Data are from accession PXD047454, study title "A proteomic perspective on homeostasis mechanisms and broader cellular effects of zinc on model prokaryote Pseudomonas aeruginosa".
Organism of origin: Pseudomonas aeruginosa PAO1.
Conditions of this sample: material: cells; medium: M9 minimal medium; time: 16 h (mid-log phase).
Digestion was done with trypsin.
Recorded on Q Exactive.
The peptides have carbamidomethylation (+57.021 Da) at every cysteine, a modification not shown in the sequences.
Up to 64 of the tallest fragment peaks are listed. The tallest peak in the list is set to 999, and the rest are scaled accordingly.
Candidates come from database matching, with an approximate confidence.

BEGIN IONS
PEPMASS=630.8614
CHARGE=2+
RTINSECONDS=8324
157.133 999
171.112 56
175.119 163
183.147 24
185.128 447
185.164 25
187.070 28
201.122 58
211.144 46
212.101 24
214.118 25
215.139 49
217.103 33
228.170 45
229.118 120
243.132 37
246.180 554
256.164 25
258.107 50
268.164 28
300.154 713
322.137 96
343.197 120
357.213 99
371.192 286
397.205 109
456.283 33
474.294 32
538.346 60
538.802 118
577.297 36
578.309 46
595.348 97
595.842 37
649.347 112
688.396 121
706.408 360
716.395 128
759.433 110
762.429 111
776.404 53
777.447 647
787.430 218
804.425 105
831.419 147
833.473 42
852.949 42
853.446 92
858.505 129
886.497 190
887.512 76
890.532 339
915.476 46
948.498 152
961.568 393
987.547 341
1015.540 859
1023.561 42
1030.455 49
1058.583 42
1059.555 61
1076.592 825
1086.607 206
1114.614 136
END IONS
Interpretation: unknown